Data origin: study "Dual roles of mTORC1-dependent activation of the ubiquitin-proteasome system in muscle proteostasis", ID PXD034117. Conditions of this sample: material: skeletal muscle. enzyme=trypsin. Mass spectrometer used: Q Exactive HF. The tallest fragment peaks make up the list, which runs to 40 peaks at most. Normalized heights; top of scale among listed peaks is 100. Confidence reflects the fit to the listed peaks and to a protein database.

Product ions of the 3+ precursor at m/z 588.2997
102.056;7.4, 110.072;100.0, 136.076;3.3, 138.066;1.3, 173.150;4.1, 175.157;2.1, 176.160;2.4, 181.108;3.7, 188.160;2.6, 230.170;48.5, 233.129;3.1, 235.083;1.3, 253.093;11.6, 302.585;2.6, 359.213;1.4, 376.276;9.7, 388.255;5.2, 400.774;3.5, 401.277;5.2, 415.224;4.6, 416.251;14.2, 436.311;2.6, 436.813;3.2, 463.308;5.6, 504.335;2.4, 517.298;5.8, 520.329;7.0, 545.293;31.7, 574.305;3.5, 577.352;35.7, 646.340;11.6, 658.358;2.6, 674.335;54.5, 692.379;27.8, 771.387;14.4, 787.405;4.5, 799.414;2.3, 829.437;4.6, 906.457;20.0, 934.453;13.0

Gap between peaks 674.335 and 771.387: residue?
That is a gap of 97.052, so it matches proline (P) (residue mass 97.053).

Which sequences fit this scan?
(tmt)-WEEPYHDGGSK(tmt) (very high)

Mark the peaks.
y(1) (376.276) | y(2) (463.308) | y(3) (520.329) | y(4) (577.352) | y(5) (692.379) | y(6) (829.437) | y(6) 2+ (415.224) | b(1) (416.251) | b(2) (545.293) | b(3) (674.335) | b(4) (771.387) | b(5) (934.453) | a(1) (388.255) | a(2) (517.298) | a(3) (646.340) | a(5) (906.457) | int(HD) (253.093) | immonium E (102.056) | immonium H (110.072) | immonium Y (136.076) | intact tag (230.170)

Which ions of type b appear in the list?
b1, b2, b3, b4 and b5.